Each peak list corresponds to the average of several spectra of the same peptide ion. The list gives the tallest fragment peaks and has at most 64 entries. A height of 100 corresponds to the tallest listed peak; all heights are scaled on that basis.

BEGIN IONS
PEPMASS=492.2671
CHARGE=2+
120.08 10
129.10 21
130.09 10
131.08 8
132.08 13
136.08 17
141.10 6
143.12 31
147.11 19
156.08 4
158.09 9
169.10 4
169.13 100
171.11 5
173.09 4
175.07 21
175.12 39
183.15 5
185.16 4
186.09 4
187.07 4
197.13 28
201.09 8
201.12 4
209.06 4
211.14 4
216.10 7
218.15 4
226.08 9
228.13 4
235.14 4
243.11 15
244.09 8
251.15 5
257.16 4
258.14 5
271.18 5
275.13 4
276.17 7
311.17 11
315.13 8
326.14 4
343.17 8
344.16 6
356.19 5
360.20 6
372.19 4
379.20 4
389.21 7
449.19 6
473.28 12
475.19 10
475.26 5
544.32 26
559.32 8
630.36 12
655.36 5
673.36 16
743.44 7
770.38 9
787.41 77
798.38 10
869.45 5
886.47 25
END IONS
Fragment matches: y1+ +R at 175.12; y3+ +NA at 360.20; y4+ +L at 473.28; y5+ +A at 544.32; y6+ +E at 673.36; y7+ +N at 787.41; y8+ +V at 886.47; b2+ +PV at 197.13; b3+ +N at 311.17; y1-NH3+ at 158.09; y3-NH3+ at 343.17; y6-H2O+ at 655.36; y7-NH3+ at 770.38; y8-NH3+ at 869.45; a2+ at 169.13; internal-EA-CO at 173.09; internal-NA at 186.09; internal-EA at 201.09; internal-NE-CO at 216.10; internal-NE-H2O at 226.08; internal-LN at 228.13; internal-NE at 244.09; internal-NEA at 315.13
Peptide matches:
* PVNEALNAR	very strong, 99%
Modified residues: none
Elemental formula: C41H70N14O14
Matched intensity: 56%
Backbone bonds with an ion: 7 of 8
Protein match: Polyribonucleotide nucleotidyltransferase (pnp, P05055)
Order taken from the database: N7-A8

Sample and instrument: Source organism: Escherichia coli. The spectra were recorded with HCD fragmentation.